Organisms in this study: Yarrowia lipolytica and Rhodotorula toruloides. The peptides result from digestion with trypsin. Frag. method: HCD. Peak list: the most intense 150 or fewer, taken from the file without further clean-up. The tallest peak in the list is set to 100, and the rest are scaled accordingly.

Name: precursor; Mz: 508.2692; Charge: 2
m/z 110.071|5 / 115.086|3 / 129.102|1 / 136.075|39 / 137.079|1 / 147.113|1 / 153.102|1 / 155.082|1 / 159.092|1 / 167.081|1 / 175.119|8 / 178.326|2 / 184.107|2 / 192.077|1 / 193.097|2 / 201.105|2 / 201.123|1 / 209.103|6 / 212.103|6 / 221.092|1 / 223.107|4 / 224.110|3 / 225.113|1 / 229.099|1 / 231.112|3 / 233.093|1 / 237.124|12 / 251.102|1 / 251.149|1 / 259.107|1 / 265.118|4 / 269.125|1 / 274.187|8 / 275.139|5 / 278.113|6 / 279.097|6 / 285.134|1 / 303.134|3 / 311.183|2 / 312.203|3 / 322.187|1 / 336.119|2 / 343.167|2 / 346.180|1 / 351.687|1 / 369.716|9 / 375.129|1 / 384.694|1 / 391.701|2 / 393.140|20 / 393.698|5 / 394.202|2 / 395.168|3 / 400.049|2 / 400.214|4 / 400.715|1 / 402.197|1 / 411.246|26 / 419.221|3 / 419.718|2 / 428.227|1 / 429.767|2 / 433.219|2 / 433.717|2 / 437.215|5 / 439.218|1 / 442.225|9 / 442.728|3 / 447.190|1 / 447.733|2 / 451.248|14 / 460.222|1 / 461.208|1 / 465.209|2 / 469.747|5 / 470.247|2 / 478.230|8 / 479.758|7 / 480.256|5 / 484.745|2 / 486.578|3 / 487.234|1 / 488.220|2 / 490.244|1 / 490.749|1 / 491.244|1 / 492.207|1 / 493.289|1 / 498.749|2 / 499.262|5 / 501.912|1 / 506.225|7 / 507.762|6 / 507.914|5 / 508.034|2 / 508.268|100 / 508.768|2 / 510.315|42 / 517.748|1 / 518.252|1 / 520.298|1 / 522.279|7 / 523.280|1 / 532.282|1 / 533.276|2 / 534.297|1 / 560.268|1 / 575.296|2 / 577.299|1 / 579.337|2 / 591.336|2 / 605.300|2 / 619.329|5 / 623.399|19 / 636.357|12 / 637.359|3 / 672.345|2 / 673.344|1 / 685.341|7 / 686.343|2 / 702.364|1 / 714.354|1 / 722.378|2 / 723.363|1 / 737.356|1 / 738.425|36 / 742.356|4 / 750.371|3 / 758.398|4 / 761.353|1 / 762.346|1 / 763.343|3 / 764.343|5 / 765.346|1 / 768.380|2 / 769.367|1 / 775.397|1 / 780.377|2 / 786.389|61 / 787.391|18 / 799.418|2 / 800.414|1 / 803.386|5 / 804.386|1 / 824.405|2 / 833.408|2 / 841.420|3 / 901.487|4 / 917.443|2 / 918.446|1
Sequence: GGYDIVHVR
Conf.: confident
Chemical formula: C45H70N14O13
Calculated monoisotopic mass: 1014.5247 Da
Precursor mass error: -0.8 ppm
Cleavages seen: 8 of 8
Measured neutral mass: 1014.524 Da
Order not fixed by the main ion series: none
Peak identities: 175.119 [y1 +R], 274.187 [y2 +V], 411.246 [y3 +H], 510.315 [y4 +V], 623.399 [y5 +I], 312.203 [y5++], 738.425 [y6 +D], 369.716 [y6++], 901.487 [y7 +Y], 451.248 [y7++], 479.758 [y8++ +G], 278.113 [b3 +GGY], 393.140 [b4 +D], 506.225 [b5 +I], 742.356 [b7 +VH], 841.420 [b8 +V], 493.289 [y4-NH3], 375.129 [b4-H2O], 478.230 [a5], 714.354 [a7], 499.262 [prec-H2O++], 508.268 [prec++], 193.097 [internal GY-CO], 221.092 [internal GY], 251.102 [internal YD-CO], 279.097 [internal YD], 336.119 [internal GYD], 110.071 [H immonium], 136.075 [Y immonium], 137.079 [Y immonium 13C], 480.256 [y8++ 13C], 508.768 [prec++ 13C]